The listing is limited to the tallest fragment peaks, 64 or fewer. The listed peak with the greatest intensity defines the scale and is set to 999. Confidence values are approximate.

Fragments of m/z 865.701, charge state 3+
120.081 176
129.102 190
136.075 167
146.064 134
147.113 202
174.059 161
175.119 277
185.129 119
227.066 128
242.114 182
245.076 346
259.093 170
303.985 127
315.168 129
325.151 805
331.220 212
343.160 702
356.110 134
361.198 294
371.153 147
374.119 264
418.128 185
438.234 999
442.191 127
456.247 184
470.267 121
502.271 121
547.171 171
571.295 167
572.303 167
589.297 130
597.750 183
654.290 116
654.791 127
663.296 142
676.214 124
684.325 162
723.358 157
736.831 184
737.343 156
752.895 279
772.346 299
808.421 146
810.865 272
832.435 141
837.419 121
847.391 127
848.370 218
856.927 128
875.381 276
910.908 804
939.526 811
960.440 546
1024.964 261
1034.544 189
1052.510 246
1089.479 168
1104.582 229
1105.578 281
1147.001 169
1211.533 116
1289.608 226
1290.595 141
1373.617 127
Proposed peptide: (+42.01)-MEDEEVAESWEEAADSGEIDRR - secure
Intensity explained: 28%; Cleavages seen: 11 of 21; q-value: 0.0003; From protein: SUZ RNA-binding domain-containing (SZRD1, Q7Z422); Organism: Homo sapiens; Precursor neutral mass: 2594.081 Da; Order not shown by the fragments: S9-D15, S16-D20
Interpreted peaks:
146.064,a1
174.059,b1
175.119,y1
331.220,y2
356.110,internal EDE-H2O
374.119,internal EDE
418.128,b3
547.171,b4
676.214,b5
810.865,y14^2
832.435,y7
875.381,y15^2
910.908,y16^2
960.440,y17^2
1024.964,y18^2
1089.479,y19^2
1147.001,y20^2

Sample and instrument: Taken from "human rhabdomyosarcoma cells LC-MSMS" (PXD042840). The analysed material came from Homo sapiens. The sample: strain: RD cell line; EV-A71 strain H; material: cells; medium: DMEM with 2% FBS; treatment: EV-A71 infection + Pien Tze Huang; dose: 20 µg/mL Pien Tze Huang; MOI 0.01; time: 24 h. The sample was digested using trypsin. Fragmentation was carried out by HCD, with Q Exactive HF as the instrument.